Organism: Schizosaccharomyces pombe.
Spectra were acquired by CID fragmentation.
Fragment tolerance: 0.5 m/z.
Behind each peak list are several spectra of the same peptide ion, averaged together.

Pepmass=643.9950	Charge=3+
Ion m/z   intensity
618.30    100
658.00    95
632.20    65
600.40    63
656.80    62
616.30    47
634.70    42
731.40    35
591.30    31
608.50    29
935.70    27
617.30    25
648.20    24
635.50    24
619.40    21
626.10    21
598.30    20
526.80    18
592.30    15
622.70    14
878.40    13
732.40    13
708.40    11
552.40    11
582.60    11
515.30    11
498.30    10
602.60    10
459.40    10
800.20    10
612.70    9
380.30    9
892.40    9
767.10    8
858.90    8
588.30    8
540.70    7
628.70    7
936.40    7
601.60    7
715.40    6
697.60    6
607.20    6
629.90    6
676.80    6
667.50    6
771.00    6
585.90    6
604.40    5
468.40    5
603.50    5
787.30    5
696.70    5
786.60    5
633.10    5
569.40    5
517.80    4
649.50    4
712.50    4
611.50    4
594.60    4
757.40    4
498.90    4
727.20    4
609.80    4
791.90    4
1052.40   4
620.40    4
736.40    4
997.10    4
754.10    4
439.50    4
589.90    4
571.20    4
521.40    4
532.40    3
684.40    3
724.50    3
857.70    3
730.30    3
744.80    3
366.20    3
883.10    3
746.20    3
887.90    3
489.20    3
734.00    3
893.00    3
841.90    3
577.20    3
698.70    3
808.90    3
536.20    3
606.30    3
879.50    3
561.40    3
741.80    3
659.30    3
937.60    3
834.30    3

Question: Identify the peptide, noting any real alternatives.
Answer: {"HTYITPPGQGFLPSDTAK": "99%"}

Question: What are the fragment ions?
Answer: 459.40 (y9-H2O²⁺); 498.30 (b9²⁺); 515.30 (b4); 526.80 (b10²⁺); 591.30 (b11-H2O²⁺); 598.30 (b5-H2O); 600.40 (b11²⁺); 616.30 (b5); 617.30 (b5 isotope); 618.30 (y6); 619.40 (y6 isotope); 656.80 (b12²⁺); 658.00 (y13²⁺); 708.40 (y14²⁺); 731.40 (y7); 732.40 (y7 isotope); 878.40 (y8); 879.50 (y8 isotope); 892.40 (b17²⁺)

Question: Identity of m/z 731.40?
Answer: m/z 731.40: y7, the last 7 residues (LPSDTAK), charge 1+.